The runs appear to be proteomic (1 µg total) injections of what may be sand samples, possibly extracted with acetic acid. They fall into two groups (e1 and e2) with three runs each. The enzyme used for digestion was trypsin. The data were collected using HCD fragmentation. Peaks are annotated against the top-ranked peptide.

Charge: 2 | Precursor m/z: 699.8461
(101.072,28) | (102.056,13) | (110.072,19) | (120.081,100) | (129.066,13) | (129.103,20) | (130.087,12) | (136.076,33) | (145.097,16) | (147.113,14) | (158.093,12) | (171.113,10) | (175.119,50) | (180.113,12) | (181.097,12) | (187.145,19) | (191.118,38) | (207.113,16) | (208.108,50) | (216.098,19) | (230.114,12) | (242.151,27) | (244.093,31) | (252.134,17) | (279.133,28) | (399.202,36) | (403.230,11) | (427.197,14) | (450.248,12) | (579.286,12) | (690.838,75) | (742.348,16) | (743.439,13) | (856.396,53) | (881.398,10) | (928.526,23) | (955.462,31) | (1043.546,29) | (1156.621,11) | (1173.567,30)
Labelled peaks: y1 (175.119), y3 (450.248), y4 (579.286), y5 (742.348), y6 (856.396), y7 (955.462), y9 (1173.567), y1-NH3 (158.093), b2-H2O (208.108), b4-NH3 (427.197), a1 (101.072), prec-H2O^2 (690.838), imm. E (102.056), imm. F (120.081), imm. Y (136.076)
Best match: QPAFVNYEQFR
Match probability: 0.99
Calculated mass: 1397.6728 Da; Backbone bonds with an ion: 7 of 10; Observed mass: 1397.678 Da; Residues whose order the peaks leave open: Q1-P2, A3-F4, Q9-F10